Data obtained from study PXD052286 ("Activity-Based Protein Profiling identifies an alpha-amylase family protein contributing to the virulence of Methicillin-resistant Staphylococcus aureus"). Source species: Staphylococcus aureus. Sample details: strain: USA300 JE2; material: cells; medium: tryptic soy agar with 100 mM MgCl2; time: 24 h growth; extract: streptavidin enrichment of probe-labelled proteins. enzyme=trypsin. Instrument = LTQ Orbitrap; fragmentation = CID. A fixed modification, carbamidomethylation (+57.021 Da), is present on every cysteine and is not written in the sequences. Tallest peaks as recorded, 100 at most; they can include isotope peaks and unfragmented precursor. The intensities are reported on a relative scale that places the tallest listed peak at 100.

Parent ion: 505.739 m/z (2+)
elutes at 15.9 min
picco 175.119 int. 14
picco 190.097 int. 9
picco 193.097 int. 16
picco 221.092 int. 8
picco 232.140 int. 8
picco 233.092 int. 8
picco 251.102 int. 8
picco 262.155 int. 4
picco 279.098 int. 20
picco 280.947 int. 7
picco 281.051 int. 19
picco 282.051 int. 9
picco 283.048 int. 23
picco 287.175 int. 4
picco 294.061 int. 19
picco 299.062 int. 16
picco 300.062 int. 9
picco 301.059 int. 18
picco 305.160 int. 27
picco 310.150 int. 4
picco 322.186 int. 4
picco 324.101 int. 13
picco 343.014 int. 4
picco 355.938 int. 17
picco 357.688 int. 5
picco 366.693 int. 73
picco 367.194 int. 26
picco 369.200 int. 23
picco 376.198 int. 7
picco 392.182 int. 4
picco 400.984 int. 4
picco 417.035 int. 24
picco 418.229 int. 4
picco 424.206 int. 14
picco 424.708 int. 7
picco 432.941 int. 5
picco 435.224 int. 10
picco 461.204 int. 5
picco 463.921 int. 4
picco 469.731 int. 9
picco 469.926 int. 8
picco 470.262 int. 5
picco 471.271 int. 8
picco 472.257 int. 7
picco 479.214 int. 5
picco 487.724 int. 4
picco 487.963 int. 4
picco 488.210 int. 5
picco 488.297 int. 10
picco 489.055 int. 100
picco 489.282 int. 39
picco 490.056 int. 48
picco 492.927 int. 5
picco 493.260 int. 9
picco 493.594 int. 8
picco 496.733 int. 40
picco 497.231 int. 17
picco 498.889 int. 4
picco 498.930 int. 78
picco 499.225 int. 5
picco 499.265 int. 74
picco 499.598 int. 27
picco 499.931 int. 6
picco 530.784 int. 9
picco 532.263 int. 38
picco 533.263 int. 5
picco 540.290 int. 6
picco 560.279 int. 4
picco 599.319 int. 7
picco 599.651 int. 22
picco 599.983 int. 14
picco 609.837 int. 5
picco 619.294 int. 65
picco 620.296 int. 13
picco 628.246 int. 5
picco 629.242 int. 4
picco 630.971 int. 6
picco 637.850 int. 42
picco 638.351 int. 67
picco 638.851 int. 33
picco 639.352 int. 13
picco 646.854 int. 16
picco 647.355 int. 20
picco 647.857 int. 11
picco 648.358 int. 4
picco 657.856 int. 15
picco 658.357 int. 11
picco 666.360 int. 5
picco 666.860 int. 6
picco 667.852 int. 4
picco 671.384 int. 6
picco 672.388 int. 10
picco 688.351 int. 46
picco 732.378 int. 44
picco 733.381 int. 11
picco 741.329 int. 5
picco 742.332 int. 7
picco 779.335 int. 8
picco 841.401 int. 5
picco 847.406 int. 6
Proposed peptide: YDLSYHGR
Chance of being right: 0.99
Calculated mass: 1009.4617 Da | Matched intensity: 28% | Backbone bonds with an ion: 7 of 7 | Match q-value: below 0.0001
Peak identities:
366.69 → y6^2+
619.29 → y5
732.38 → y6
496.73 → p-18^2+
532.26 → y4
367.19 → y6^2+ M+1
369.20 → y3
279.10 → b2
497.23 → p-18^2+ M+1
424.21 → y7^2+
175.12 → y1
620.30 → y5 M+1
733.38 → y6 M+1
779.34 → b6
251.10 → a2
232.14 → y2
424.71 → y7^2+ M+1
847.41 → y7
533.26 → y4 M+1
461.20 → b4-18
357.69 → y6-18^2+
479.21 → b4
310.15 → y5^2+
392.18 → b3